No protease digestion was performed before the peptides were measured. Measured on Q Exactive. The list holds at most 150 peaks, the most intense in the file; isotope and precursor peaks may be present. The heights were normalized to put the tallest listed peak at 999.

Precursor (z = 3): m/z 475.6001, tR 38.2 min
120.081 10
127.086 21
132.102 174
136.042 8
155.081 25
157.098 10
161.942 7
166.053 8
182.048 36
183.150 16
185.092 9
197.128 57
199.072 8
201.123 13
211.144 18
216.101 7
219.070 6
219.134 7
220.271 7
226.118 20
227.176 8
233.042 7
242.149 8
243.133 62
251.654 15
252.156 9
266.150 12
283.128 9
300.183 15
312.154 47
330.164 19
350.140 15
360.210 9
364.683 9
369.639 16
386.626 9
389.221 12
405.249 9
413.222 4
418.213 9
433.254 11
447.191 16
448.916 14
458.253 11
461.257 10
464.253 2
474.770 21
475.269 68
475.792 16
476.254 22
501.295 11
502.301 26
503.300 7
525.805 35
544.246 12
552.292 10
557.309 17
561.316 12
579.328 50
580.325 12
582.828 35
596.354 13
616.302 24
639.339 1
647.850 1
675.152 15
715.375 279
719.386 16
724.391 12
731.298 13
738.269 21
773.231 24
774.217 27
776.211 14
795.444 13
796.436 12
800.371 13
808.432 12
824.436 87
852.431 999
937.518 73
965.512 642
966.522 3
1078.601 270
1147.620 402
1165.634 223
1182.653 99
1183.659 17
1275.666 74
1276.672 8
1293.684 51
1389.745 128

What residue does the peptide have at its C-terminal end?
L/I, that is, leucine or isoleucine.

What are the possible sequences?
SPRSSTVHILSQL (confidence 99%)

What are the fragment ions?
132.102 y(1); 157.098 a(2); 185.092 b(2); 201.123 internal TV; 227.176 internal IL; 242.149 y(2)-H2O; 243.133 y(2)-NH3; 330.164 y(3)-NH3; 405.249 y(7)^2; 418.213 b(8)-NH3^2; 616.302 b(6); 715.375 b(7); 824.436 a(8); 852.431 b(8); 937.518 a(9); 965.512 b(9); 966.522 b(9) 13C; 1078.601 b(10); 1147.620 b(11)-H2O; 1165.634 b(11); 1275.666 b(12)-H2O; 1276.672 b(12)-H2O 13C; 1293.684 b(12)

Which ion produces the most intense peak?
Peak m/z 852.431 -> b(8): the first 8 residues (SPRSSTVH), charge 1+.